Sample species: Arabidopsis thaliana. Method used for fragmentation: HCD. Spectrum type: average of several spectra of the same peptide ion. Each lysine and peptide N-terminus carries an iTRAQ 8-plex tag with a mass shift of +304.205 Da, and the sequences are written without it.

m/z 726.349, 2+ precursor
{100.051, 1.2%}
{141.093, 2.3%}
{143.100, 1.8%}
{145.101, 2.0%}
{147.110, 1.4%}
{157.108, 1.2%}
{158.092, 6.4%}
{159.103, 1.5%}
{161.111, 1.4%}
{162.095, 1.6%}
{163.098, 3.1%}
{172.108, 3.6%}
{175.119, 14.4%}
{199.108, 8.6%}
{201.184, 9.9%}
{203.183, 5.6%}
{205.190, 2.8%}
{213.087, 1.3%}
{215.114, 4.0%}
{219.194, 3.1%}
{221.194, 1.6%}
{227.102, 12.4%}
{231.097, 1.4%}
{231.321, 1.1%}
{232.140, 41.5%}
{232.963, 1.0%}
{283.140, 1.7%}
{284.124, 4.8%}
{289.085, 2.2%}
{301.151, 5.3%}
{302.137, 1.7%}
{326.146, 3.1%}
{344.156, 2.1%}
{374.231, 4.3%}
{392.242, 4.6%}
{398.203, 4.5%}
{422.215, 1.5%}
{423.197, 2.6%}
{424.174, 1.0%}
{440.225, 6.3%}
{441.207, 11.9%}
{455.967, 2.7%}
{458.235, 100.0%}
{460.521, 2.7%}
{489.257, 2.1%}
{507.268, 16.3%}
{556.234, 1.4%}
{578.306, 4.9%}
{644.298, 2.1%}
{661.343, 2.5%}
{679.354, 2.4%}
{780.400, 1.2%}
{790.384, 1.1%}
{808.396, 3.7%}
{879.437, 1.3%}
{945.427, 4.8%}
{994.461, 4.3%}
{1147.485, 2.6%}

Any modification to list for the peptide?
No, there is none to report.

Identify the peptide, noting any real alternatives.
- SDATEADPEGR | 0.99

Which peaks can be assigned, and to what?
y4 = 458.24, y2 = 232.14, b2 = 507.27, y1 = 175.12, internal PE = 227.10, y4-NH3 = 441.21, internal PE-CO = 199.11, y1-NH3 = 158.09, y4-H2O = 440.23, b3 = 578.31, internal ADP = 284.12, y9 = 945.43, b1 = 392.24, b7 = 994.46, y2-NH3 = 215.11, b5 = 808.40, b4-H2O = 661.34, b4 = 679.35, b2-H2O = 489.26, y3-NH3 = 344.16, y6 = 644.30, internal ATE = 302.14, internal TE = 231.10, y5-NH3 = 556.23, internal DP = 213.09, b6 = 879.44, a5 = 780.40, y1-H2O = 157.11, b5-H2O = 790.38